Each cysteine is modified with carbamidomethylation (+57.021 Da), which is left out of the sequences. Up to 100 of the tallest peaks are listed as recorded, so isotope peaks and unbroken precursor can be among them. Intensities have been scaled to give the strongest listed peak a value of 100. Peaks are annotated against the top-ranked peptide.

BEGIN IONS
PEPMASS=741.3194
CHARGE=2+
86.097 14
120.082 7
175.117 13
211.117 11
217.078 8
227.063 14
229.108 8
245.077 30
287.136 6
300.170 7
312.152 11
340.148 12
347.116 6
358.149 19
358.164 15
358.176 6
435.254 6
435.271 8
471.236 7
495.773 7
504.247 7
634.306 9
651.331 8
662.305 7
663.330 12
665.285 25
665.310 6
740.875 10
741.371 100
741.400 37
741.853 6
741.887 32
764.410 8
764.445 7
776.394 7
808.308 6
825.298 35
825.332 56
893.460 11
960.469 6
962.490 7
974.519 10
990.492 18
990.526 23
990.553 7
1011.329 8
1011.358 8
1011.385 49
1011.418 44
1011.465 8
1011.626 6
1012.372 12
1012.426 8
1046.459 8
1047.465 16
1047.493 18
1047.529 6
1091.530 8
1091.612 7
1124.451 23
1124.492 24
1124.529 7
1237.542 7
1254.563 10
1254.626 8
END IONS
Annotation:
- Imm-L/I, 86.097
- y1, 175.117
- a2, 217.078
- b2-H2O, 227.063
- b2, 245.077
- y2-NH3, 287.136
- b3-H2O, 340.148
- b3, 358.164
- b4, 471.236
- y5, 665.285
- y6-NH3, 808.308
- y6, 825.332
- y7, 1011.418
- b8, 1047.465
- y8, 1124.492
Candidates:
- EDILWCTEMER [firm, 99%]
Calculated monoisotopic mass: 1480.6327 Da
Explained intensity: 30%
Backbone bonds with an ion: 7 of 10
Protein match: DNA (cytosine-5)-methyltransferase 3A (DNMT3A, Q9Y6K1)
Observed mass: 1480.624 Da

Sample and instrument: Sample from Homo sapiens. Recorded for this sample: material: induced pluripotent stem cells; strain: 32R1-P32. Proteolysis was carried out with trypsin. Acquisition instrument: TripleTOF 5600.